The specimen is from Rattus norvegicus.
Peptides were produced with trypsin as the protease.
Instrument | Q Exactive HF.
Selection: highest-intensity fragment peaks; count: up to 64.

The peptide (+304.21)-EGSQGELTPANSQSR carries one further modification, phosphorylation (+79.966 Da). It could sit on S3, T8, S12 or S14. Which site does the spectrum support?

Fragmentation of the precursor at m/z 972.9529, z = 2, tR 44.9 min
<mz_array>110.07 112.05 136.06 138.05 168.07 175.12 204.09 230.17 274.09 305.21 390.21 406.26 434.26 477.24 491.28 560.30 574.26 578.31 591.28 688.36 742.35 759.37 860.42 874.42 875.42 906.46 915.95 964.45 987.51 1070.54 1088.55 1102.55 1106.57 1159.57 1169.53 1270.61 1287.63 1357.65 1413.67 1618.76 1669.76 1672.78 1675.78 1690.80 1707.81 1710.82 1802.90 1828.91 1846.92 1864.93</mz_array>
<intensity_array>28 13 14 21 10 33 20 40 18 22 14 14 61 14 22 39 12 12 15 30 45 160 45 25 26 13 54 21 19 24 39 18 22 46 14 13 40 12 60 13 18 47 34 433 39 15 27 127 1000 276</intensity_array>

A modification at S3 accounts for y8 at 860.42, y11 at 1159.57 and y12 at 1287.63, whereas one at T8 does not. Placement on S3 fits y7 at 759.37, y8 at 860.42 and y11 at 1159.57; placement on S12 does not. Take y7 at 759.37, y8 at 860.42 and y11 at 1159.57: this evidence fits S3 and not S14. The site of modification is S3; the peptide is (+304.21)-EGS(+79.97)QGELTPANSQSR.

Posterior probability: 99%
Assignments: y7 at 759.37, b1 at 434.26, y14-98 at 1413.67, y11 at 1159.57, y8 at 860.42, y7-17 at 742.35, y12 at 1287.63, b8-98 at 1088.55, b3-98 at 560.30, y1 at 175.12, b4-98 at 688.36, b6-98 M+1 at 875.42, b6-98 at 874.42, b2 at 491.28, intact tag at 305.21, b7-98 at 987.51, y10 at 1102.55, y5 at 591.28, y3 at 390.21, y4 at 477.24, a1 at 406.26, y12-17 at 1270.61, y5-17 at 574.26